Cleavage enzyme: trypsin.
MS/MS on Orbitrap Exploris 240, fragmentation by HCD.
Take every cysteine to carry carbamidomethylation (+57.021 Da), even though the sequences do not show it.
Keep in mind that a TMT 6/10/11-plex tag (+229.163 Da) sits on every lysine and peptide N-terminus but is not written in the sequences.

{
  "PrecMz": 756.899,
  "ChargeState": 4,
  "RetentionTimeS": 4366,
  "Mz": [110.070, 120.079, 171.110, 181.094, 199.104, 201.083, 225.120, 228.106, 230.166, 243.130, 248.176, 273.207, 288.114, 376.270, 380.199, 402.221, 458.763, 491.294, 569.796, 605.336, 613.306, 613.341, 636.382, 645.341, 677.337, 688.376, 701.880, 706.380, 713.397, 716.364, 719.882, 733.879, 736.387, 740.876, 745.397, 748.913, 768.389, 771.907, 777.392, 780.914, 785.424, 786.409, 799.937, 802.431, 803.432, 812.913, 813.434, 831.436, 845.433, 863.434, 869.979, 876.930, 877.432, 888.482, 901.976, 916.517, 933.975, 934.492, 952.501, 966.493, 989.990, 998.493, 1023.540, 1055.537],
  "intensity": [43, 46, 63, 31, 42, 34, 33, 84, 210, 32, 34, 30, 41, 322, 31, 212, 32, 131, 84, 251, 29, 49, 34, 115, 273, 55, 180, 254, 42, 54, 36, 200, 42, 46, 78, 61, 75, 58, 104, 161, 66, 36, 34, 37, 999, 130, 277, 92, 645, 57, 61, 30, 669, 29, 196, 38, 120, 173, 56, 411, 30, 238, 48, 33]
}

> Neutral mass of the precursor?
(m/z − 1.00728) × 4 = 3023.567 Da.

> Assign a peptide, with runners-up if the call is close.
M[Oxidation]AGM[Oxidation]KESQISAEIELLPTNDK
Conf.: confident

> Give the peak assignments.
376.270 -> y(1), 491.294 -> y(2), 605.336 -> y(3), 706.380 -> y(4), 803.432 -> y(5), 402.221 -> y(5)^2+, 916.517 -> y(6), 458.763 -> y(6)^2+, 569.796 -> b(6)^2+, 613.306 -> b(7)^2+, 677.337 -> b(8)^2+, 733.879 -> b(9)^2+, 777.392 -> b(10)^2+, 812.913 -> b(11)^2+, 877.432 -> b(12)^2+, 933.975 -> b(13)^2+, 998.493 -> b(14)^2+, 688.376 -> y(4)-H2O, 785.424 -> y(5)-H2O, 786.409 -> y(5)-NH3, 768.389 -> b(10)-H2O^2+, 171.110 -> int. PT-CO, 181.094 -> int. PT-H2O, 199.104 -> int. PT, 201.083 -> int. AE, 225.120 -> int. EI-H2O, 243.130 -> int. EI, 288.114 -> int. SAE, 230.166 -> cleaved tag

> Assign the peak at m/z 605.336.
At m/z 605.336 the ion is y(3), which denotes the last 3 residues (NDK), charge 1+.

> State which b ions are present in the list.
b6, b7, b8, b9, b10, b11, b12, b13 and b14.